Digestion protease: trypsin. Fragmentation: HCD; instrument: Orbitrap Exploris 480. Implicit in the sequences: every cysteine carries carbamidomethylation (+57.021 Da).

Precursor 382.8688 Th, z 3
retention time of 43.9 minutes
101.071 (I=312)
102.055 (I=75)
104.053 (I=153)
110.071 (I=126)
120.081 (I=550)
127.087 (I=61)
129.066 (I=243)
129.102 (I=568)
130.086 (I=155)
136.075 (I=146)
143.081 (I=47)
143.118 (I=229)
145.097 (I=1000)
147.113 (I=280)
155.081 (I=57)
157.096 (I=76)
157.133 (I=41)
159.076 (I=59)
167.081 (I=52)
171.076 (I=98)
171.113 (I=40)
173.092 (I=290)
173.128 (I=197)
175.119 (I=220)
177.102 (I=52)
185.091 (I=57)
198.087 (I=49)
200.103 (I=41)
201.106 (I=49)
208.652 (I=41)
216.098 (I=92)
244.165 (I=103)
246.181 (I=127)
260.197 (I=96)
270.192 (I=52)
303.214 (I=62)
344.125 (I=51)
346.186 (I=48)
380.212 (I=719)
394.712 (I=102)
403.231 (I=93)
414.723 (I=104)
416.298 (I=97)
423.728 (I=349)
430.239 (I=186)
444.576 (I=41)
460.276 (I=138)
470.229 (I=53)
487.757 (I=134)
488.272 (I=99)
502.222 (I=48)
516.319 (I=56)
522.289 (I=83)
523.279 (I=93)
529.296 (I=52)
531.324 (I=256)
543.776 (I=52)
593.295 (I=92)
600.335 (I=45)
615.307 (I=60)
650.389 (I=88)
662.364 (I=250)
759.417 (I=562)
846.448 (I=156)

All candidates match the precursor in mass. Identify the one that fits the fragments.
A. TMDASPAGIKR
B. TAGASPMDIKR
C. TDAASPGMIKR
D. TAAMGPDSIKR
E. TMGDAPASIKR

B - TAGASPMDIKR.

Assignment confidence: very high
Marked peaks: {"101.071": "internal-AG-CO", "104.053": "M immonium", "129.066": "internal-AG", "145.097": "a2", "155.081": "b2-H2O", "157.096": "internal-SP-CO", "159.076": "internal-AS", "167.081": "internal-SP-H2O", "173.092": "b2", "175.119": "y1", "185.091": "internal-SP", "198.087": "internal-GAS-H2O", "200.103": "internal-AGA", "208.652": "y3++", "216.098": "internal-GAS", "303.214": "y2", "344.125": "internal-PMD", "380.212": "y6++", "414.723": "y7-H2O++", "416.298": "y3", "423.728": "y7++", "487.757": "y9++", "523.279": "y10++", "531.324": "y4", "662.364": "y5", "759.417": "y6", "846.448": "y7"}